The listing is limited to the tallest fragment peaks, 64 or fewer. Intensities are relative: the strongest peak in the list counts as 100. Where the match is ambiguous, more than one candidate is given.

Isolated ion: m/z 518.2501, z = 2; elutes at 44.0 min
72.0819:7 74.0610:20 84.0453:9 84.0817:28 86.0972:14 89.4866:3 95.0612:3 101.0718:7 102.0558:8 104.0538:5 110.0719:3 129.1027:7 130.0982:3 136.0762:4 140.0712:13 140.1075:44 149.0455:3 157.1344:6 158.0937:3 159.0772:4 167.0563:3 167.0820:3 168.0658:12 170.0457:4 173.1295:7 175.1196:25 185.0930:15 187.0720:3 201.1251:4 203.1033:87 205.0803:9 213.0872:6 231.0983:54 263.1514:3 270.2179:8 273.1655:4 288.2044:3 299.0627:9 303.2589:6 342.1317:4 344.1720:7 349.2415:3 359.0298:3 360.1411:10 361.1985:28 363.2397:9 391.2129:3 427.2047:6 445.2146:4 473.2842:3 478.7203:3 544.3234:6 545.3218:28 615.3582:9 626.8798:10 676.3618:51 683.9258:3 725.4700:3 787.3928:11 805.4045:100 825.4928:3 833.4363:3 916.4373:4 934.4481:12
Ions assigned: y1 +R = 175.12, y2 +W = 361.20, y3 +K[Propionyl] = 545.32, y4 +M = 676.36, y5 +E = 805.40, y6 +E = 934.45, b2 +TE = 231.10, b3 +E = 360.14, y1-17 = 158.09, y2-17 = 344.17, y5-18 = 787.39, y6-18 = 916.44, b2-18 = 213.09, b3-18 = 342.13, a1 = 74.06, a2 = 203.10, internal-EMK[Propionyl]-18 = 427.20, internal-EMK[Propionyl] = 445.21, immonium E-18 = 84.05, immonium E = 102.06, immonium M = 104.05
Interpretation: TEEMK[Propionyl]WR (highly likely)
Modified residues: propionylation on K5; Precursor error: +0.1 ppm; Matched intensity: 62%; Cleavages seen: 6 of 6; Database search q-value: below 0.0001; Species: Homo sapiens; Measured neutral mass: 1034.486 Da; Order taken from the database: none

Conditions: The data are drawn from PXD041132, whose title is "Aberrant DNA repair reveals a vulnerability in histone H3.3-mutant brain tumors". This one is from Homo sapiens. Experimental condition: strain: U2OS; material: cells (histone gel bands from total extract). The protease here was trypsin. The fragmentation method was HCD, and the measurements were made on Q Exactive HF.